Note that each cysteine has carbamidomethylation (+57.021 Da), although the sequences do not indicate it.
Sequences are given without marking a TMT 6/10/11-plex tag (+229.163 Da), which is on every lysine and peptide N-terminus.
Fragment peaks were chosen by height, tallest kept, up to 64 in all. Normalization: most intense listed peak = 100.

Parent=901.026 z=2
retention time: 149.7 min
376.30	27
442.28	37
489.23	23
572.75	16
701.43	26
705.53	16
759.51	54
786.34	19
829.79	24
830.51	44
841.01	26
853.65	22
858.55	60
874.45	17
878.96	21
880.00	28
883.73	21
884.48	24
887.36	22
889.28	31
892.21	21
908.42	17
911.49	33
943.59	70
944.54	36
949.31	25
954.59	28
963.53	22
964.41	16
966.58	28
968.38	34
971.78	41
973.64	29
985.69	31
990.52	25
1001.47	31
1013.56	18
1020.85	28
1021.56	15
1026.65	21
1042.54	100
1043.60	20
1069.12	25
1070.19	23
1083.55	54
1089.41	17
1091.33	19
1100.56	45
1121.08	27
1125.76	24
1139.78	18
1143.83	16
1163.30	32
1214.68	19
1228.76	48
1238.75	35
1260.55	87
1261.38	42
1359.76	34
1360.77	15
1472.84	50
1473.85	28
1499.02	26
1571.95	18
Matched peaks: 1042.54 = b7 | 943.59 = b6 | 858.55 = y7 | 759.51 = y6 | 1472.84 = y12 | 1228.76 = y10 | 1100.56 = y9 | 830.51 = b5 | 971.78 = y8 | 442.28 = b2 | 944.54 = b6 isotope | 1238.75 = b9-H2O | 1359.76 = y11 | 954.59 = y8-NH3 | 1473.85 = y12 isotope | 1499.02 = b11 | 701.43 = b4 | 1125.76 = b8-H2O | 892.21 = parent-H2O 2+ | 1043.60 = b7 isotope | 1143.83 = b8 | 1360.77 = y11 isotope
Candidate sequences:
* VLMQELVTLIEQR (99%)
Modified residues: only the fixed ones
Molecular formula: C77[13C]4H142N19[15N]O23S
Intensity explained: 44%
Bond coverage: 9 of 12
Protein: MICAL-like protein 1 (MICALL1, Q8N3F8)
Protein's organism: Homo sapiens
Residues the ladder does not order: L9-E11, Q12-R13

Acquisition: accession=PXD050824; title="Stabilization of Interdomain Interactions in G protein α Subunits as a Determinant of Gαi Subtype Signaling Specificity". Sample origin: Homo sapiens. enzyme=trypsin. Mass spectrometer Orbitrap Fusion, fragmentation CID. MS2 resolution: low (0.5 m/z tolerance).